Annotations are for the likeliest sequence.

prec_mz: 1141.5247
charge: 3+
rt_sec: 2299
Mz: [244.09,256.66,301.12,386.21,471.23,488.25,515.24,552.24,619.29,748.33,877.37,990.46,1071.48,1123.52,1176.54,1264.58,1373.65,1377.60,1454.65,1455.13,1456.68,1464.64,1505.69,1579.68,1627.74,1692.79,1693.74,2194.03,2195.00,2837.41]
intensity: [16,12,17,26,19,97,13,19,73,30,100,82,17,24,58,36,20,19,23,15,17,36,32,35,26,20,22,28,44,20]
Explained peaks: 488.25: y4 | 619.29: y5 +M | 748.33: y6 +E | 877.37: y7 +E | 990.46: y8 +I | 1176.54: y9 +W | 1377.60: y11 +NS | 1464.64: y12 +S | 1579.68: y13 +D | 2194.03: y18 | 515.24: b6 | 1454.65: b14 | 471.23: y4-NH3 | 1071.48: b20-H2O++ | 1264.58: b23-H2O++ | 244.09: int(DGA)
First choice: GLDGATYDLEGHPQYLLDSNSWIEEMPSER
Probability: 90%
Competing matches: none close
Elemental formula: C149H220N38O53S | Theoretical neutral mass: 3421.5409 Da | Precursor error: +3.3 ppm | Intensity explained: 69% | Bonds covered: 12 of 29 | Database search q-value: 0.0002 | Measured neutral mass: 3421.552 Da | Stretches of unproven order: G1-T6, Y7-H12, P13-Q14, Y15-L17, N20-S21, P27-R30

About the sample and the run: Experimental condition: organism: Plasmodium falciparum; strain: NF54; extract: streptavidin pull-down of biotinylated proteins; method: nanoLC-MS/MS Orbitrap Exploris 480 DDA positive mode. The digestion used trypsin. Acquired with HCD fragmentation.